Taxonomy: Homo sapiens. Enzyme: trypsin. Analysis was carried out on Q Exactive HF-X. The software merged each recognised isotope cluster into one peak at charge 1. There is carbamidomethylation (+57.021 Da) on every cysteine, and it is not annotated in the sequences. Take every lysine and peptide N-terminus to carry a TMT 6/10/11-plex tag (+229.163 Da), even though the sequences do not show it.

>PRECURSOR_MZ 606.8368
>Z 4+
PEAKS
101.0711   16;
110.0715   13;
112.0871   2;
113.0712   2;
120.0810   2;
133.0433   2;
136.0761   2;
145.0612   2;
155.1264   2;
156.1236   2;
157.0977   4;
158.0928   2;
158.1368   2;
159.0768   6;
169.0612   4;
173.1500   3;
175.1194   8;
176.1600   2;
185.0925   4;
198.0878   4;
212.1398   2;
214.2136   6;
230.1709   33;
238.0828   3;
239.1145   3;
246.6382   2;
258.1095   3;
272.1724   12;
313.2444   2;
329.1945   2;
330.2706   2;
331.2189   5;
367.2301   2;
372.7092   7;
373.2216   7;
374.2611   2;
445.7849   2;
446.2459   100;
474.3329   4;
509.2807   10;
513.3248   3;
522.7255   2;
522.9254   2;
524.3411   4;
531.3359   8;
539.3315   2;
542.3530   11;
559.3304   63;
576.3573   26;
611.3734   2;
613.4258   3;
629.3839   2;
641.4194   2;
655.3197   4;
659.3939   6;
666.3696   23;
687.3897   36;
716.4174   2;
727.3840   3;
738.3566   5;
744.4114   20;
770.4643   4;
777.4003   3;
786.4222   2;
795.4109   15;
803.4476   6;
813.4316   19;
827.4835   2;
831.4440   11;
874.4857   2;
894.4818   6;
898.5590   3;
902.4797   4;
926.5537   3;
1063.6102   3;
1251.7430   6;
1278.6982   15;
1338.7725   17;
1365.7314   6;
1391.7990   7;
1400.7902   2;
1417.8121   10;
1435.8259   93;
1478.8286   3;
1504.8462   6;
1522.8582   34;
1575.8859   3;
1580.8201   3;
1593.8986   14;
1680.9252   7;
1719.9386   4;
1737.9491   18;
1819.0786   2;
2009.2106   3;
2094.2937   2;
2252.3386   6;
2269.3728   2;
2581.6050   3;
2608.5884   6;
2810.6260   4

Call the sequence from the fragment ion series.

The 4+ precursor ion, m/z 606.8368, has neutral mass 2423.318 Da.

y ions: C-terminus first, starting mass water plus a proton (19.018):
y1 175.1194: +156.1016 = R
y2 272.1724: +97.0530 = P
y3 373.2216: +101.0492 = T
y ion 666.3696: +293.1480 = a gap (could be H + R, in either order)
y ion 795.4109: +129.0413 = E
y ion 894.4818: +99.0709 = V
y ion 1251.7430: +357.2612 = K(+229.16)
y ion 1338.7725: +87.0295 = S
y ion 1435.8259: +97.0534 = P
y ion 1522.8582: +87.0323 = S
y ion 1593.8986: +71.0404 = A
y ion 1680.9252: +87.0266 = S
y ion 1737.9491: +57.0239 = G
Subtracting the last y ion from MH+: 686.38 = an unread stretch

The b ladder begins at 1.007 (a proton) and is read from the N-terminus:
b1 331.2189: +330.2116 = T with the terminal +229.16
b2 446.2459: +115.0270 = D
b3 559.3304: +113.0845 = L/I
b4 687.3897: +128.0593 = Q
b5 744.4114: +57.0217 = G
b6 831.4440: +87.0326 = S
b7 902.4797: +71.0357 = A

From these steps alone: TDLQGSASPSKVE<gap 293.1480>TPR. Any L could be I.

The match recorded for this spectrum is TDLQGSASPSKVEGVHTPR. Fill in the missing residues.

- GVH: calculated 293.149, observed 293.1480
The whole peptide comes to 2423.317 Da, against 2423.318 measured.

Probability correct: 0.99
Fragment assignments: y1 (175.1194), y2 (272.1724), y3 (373.2216), y6 (666.3696), y7 (795.4109), y8 (894.4818), y9 (1251.7430), y10 (1338.7725), y11 (1435.8259), y12 (1522.8582), y13 (1593.8986), y14 (1680.9252), y15 (1737.9491), b1 (331.2189), b2 (446.2459), b3 (559.3304), b4 (687.3897), b5 (744.4114), b6 (831.4440), b7 (902.4797), y1-NH3 (158.0928), y4-H2O²⁺ (246.6382), y7-H2O (777.4003), y11-H2O (1417.8121), y12-H2O (1504.8462), y13-H2O (1575.8859), y15-H2O (1719.9386), b5-NH3 (727.3840), b6-H2O (813.4316), a3 (531.3359), a4 (659.3939), a5 (716.4174), a6 (803.4476), a7 (874.4857), internal GS (145.0612), internal GV (157.0977), internal SA (159.0768), internal SP (185.0925), internal HT (239.1145), internal PSK-H2O (524.3411), internal PSK (542.3530), internal SPSK (629.3839), internal PSKV (641.4194), internal PSKVE (770.4643), internal PSKVEG (827.4835), immonium Q (101.0711), immonium H (110.0715), immonium R-NH3 (112.0871), cleaved tag (230.1709)